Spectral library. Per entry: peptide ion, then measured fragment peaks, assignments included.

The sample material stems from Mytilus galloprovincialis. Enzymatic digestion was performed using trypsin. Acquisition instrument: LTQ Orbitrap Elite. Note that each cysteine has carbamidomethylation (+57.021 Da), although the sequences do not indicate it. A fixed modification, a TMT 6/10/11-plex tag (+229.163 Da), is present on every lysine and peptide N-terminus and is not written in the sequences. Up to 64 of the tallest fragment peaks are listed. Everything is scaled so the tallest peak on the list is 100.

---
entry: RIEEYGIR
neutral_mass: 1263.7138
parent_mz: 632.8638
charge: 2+
peak_list:
- moz: 112.087
  intensity: 11
  assignment: "immonium R-NH3"
- moz: 115.086
  intensity: 11
- moz: 116.071
  intensity: 18
- moz: 136.076
  intensity: 32
  assignment: "immonium Y"
- moz: 143.118
  intensity: 21
- moz: 158.092
  intensity: 27
  assignment: "y1-NH3"
- moz: 173.150
  intensity: 10
- moz: 175.119
  intensity: 98
  assignment: "y1"
- moz: 188.160
  intensity: 9
- moz: 230.170
  intensity: 49
  assignment: "cleaved tag"
- moz: 251.248
  intensity: 70
- moz: 253.241
  intensity: 65
- moz: 255.248
  intensity: 61
- moz: 255.261
  intensity: 59
- moz: 257.255
  intensity: 68
- moz: 259.262
  intensity: 71
- moz: 259.274
  intensity: 71
- moz: 261.268
  intensity: 71
- moz: 271.176
  intensity: 9
  assignment: "y2-NH3"
- moz: 311.239
  intensity: 7
- moz: 328.198
  intensity: 14
  assignment: "y3-NH3"
- moz: 341.250
  intensity: 9
- moz: 344.249
  intensity: 28
- moz: 351.311
  intensity: 8
- moz: 369.244
  intensity: 17
- moz: 379.224
  intensity: 7
  assignment: "b4^2"
- moz: 386.271
  intensity: 22
  assignment: "b1"
- moz: 454.334
  intensity: 8
- moz: 460.756
  intensity: 8
  assignment: "b5^2"
- moz: 482.329
  intensity: 11
  assignment: "b2-NH3"
- moz: 491.260
  intensity: 9
  assignment: "y4-NH3"
- moz: 508.288
  intensity: 40
  assignment: "y4"
- moz: 583.375
  intensity: 8
- moz: 600.400
  intensity: 9
  assignment: "a3"
- moz: 611.370
  intensity: 33
  assignment: "b3-NH3"
- moz: 628.397
  intensity: 12
  assignment: "b3"
- moz: 637.331
  intensity: 28
  assignment: "y5"
- moz: 712.418
  intensity: 17
- moz: 729.444
  intensity: 37
  assignment: "a4"
- moz: 740.413
  intensity: 56
  assignment: "b4-NH3"
- moz: 757.440
  intensity: 27
  assignment: "b4"
- moz: 766.373
  intensity: 20
  assignment: "y6"
- moz: 875.484
  intensity: 9
- moz: 879.457
  intensity: 46
  assignment: "y7"
- moz: 892.507
  intensity: 23
  assignment: "a5"
- moz: 903.476
  intensity: 22
  assignment: "b5-NH3"
- moz: 920.496
  intensity: 8
  assignment: "b5"
- moz: 949.532
  intensity: 14
  assignment: "a6"
- moz: 960.499
  intensity: 40
  assignment: "b6-NH3"
- moz: 977.523
  intensity: 63
  assignment: "b6"
- moz: 1018.532
  intensity: 8
- moz: 1046.562
  intensity: 7
- moz: 1047.553
  intensity: 17
- moz: 1050.569
  intensity: 12
- moz: 1062.615
  intensity: 42
- moz: 1065.573
  intensity: 16
- moz: 1074.545
  intensity: 8
- moz: 1089.567
  intensity: 12
- moz: 1090.567
  intensity: 39
- moz: 1092.573
  intensity: 38
- moz: 1107.635
  intensity: 11
- moz: 1108.597
  intensity: 17
- moz: 1247.694
  intensity: 100
- moz: 1264.719
  intensity: 97
  assignment: "precursor"
Confidence in the match: near certain, 99%

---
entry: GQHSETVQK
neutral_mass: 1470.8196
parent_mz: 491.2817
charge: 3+
peak_list:
- moz: 101.070
  intensity: 3
  assignment: "immonium Q"
- moz: 102.055
  intensity: 2
  assignment: "immonium E"
- moz: 110.071
  intensity: 67
  assignment: "immonium H"
- moz: 173.129
  intensity: 10
- moz: 179.093
  intensity: 2
- moz: 188.160
  intensity: 2
- moz: 189.087
  intensity: 5
  assignment: "int(SE-CO)"
- moz: 213.087
  intensity: 2
- moz: 217.082
  intensity: 7
  assignment: "int(SE)"
- moz: 221.104
  intensity: 2
- moz: 225.098
  intensity: 2
  assignment: "int(HS)"
- moz: 230.170
  intensity: 33
  assignment: "cleaved tag"
- moz: 243.666
  intensity: 2
- moz: 244.158
  intensity: 2
  assignment: "y2-NH3^2"
- moz: 251.248
  intensity: 25
- moz: 253.242
  intensity: 27
- moz: 255.249
  intensity: 21
- moz: 255.261
  intensity: 22
- moz: 257.255
  intensity: 26
- moz: 259.197
  intensity: 2
  assignment: "a1"
- moz: 259.262
  intensity: 27
- moz: 259.275
  intensity: 21
- moz: 261.269
  intensity: 24
- moz: 268.145
  intensity: 3
  assignment: "b3-NH3^2"
- moz: 287.192
  intensity: 21
  assignment: "b1"
- moz: 297.172
  intensity: 9
- moz: 300.119
  intensity: 4
  assignment: "int(SET-H2O)"
- moz: 304.219
  intensity: 7
- moz: 305.675
  intensity: 2
- moz: 313.243
  intensity: 2
- moz: 318.131
  intensity: 3
  assignment: "int(SET)"
- moz: 376.276
  intensity: 39
  assignment: "y1"
- moz: 387.256
  intensity: 33
  assignment: "a2"
- moz: 412.216
  intensity: 2
- moz: 414.247
  intensity: 3
- moz: 415.250
  intensity: 100
  assignment: "b2"
- moz: 435.220
  intensity: 2
  assignment: "b6^2"
- moz: 444.578
  intensity: 33
- moz: 486.326
  intensity: 3
  assignment: "y2-H2O"
- moz: 487.308
  intensity: 22
  assignment: "y2-NH3"
- moz: 504.335
  intensity: 50
  assignment: "y2"
- moz: 507.288
  intensity: 16
- moz: 508.319
  intensity: 2
- moz: 524.315
  intensity: 89
  assignment: "a3"
- moz: 551.306
  intensity: 2
- moz: 552.310
  intensity: 61
  assignment: "b3"
- moz: 603.403
  intensity: 21
  assignment: "y3"
- moz: 611.347
  intensity: 27
  assignment: "a4"
- moz: 621.331
  intensity: 34
  assignment: "b4-H2O"
- moz: 639.343
  intensity: 32
  assignment: "b4"
- moz: 704.452
  intensity: 16
  assignment: "y4"
- moz: 722.376
  intensity: 12
- moz: 739.379
  intensity: 2
- moz: 740.392
  intensity: 11
  assignment: "a5"
- moz: 750.371
  intensity: 18
  assignment: "b5-H2O"
- moz: 768.384
  intensity: 21
  assignment: "b5"
- moz: 805.415
  intensity: 2
- moz: 815.478
  intensity: 3
  assignment: "y5-H2O"
- moz: 833.411
  intensity: 5
- moz: 833.494
  intensity: 6
  assignment: "y5"
- moz: 851.418
  intensity: 16
  assignment: "b6-H2O"
- moz: 869.428
  intensity: 2
  assignment: "b6"
- moz: 902.510
  intensity: 2
  assignment: "y6-H2O"
- moz: 920.527
  intensity: 2
  assignment: "y6"
Confidence in the match: near certain, 99%

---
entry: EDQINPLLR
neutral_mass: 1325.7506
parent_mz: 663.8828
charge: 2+
peak_list:
- moz: 113.107
  intensity: 18
- moz: 136.075
  intensity: 6
- moz: 141.102
  intensity: 18
- moz: 158.092
  intensity: 10
  assignment: "y1-NH3"
- moz: 169.097
  intensity: 33
- moz: 175.119
  intensity: 59
  assignment: "y1"
- moz: 176.159
  intensity: 5
- moz: 183.149
  intensity: 15
- moz: 185.092
  intensity: 5
- moz: 186.124
  intensity: 12
- moz: 186.152
  intensity: 5
- moz: 211.144
  intensity: 15
- moz: 212.103
  intensity: 4
- moz: 213.087
  intensity: 7
- moz: 215.085
  intensity: 7
- moz: 228.134
  intensity: 5
- moz: 230.170
  intensity: 52
  assignment: "cleaved tag"
- moz: 231.133
  intensity: 6
- moz: 232.140
  intensity: 17
- moz: 244.092
  intensity: 8
- moz: 251.247
  intensity: 40
- moz: 253.254
  intensity: 100
- moz: 255.248
  intensity: 50
- moz: 255.261
  intensity: 40
- moz: 257.267
  intensity: 72
- moz: 259.274
  intensity: 81
- moz: 271.176
  intensity: 14
  assignment: "y2-NH3"
- moz: 288.203
  intensity: 6
  assignment: "y2"
- moz: 324.228
  intensity: 4
  assignment: "int(PLL)"
- moz: 325.187
  intensity: 7
  assignment: "int(INP)"
- moz: 331.217
  intensity: 13
  assignment: "a1"
- moz: 355.180
  intensity: 21
- moz: 359.212
  intensity: 11
  assignment: "b1"
- moz: 375.311
  intensity: 5
- moz: 376.275
  intensity: 16
- moz: 383.174
  intensity: 7
- moz: 402.254
  intensity: 5
- moz: 474.239
  intensity: 40
  assignment: "b2"
- moz: 481.312
  intensity: 21
  assignment: "y4-NH3"
- moz: 491.265
  intensity: 8
- moz: 498.340
  intensity: 22
  assignment: "y4"
- moz: 539.339
  intensity: 14
- moz: 574.302
  intensity: 16
  assignment: "a3"
- moz: 595.357
  intensity: 16
  assignment: "y5-NH3"
- moz: 602.298
  intensity: 84
  assignment: "b3"
- moz: 612.383
  intensity: 11
  assignment: "y5"
- moz: 670.362
  intensity: 7
- moz: 686.408
  intensity: 10
- moz: 687.384
  intensity: 13
  assignment: "a4"
- moz: 715.382
  intensity: 41
  assignment: "b4"
- moz: 725.466
  intensity: 6
  assignment: "y6"
- moz: 801.431
  intensity: 21
  assignment: "a5"
- moz: 829.425
  intensity: 76
  assignment: "b5"
- moz: 836.500
  intensity: 5
  assignment: "y7-NH3"
- moz: 853.524
  intensity: 38
  assignment: "y7"
- moz: 898.487
  intensity: 22
- moz: 968.552
  intensity: 17
  assignment: "y8"
- moz: 1039.557
  intensity: 5
  assignment: "b7"
- moz: 1097.588
  intensity: 10
- moz: 1151.592
  intensity: 5
- moz: 1168.629
  intensity: 20
- moz: 1169.630
  intensity: 66
- moz: 1172.640
  intensity: 55
- moz: 1326.758
  intensity: 40
  assignment: "precursor"
Confidence in the match: near certain, 99%